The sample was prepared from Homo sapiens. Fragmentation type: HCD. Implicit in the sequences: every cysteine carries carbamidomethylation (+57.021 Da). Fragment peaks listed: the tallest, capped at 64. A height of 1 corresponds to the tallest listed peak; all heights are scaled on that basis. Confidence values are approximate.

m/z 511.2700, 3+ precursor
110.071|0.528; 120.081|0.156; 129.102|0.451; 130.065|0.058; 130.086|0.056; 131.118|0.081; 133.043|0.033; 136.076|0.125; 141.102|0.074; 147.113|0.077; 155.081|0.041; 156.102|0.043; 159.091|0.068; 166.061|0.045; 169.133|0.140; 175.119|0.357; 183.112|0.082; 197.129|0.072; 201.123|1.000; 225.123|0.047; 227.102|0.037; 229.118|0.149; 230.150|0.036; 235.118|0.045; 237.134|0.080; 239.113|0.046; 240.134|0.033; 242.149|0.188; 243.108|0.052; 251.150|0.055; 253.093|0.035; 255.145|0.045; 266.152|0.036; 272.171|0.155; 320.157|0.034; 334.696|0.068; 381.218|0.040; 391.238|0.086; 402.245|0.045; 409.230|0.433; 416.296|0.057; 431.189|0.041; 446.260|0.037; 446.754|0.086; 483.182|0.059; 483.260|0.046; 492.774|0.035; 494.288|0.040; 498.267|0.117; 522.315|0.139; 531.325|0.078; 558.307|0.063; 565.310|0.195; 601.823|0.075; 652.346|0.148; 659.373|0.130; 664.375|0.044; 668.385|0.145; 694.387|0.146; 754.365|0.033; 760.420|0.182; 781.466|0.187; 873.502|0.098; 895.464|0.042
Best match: DLTSNQLTHLPHR - 0.98
PTMs: none; Elemental formula: C65H106N22O21; Theoretical neutral mass: 1530.7903 Da; Precursor mass error: -1.4 ppm; Protein's organism: Homo sapiens; Measured neutral mass: 1530.788 Da; Order taken from the database: D1-L2, N5-Q6, P11-H12
Peak assignments: 110.071 is imm. H, 175.119 is y1, 201.123 is a2, 229.118 is b2, 235.118 is internal PH, 239.113 is internal TH, 242.149 is internal QL, 243.108 is internal NQ, 251.150 is internal HL, 409.230 is y3, 431.189 is internal TSNQ, 492.774 is y8-NH3^2, 522.315 is y4, 558.307 is y9^2, 601.823 is y10^2, 652.346 is y11^2, 659.373 is y5, 760.420 is y6, 873.502 is y7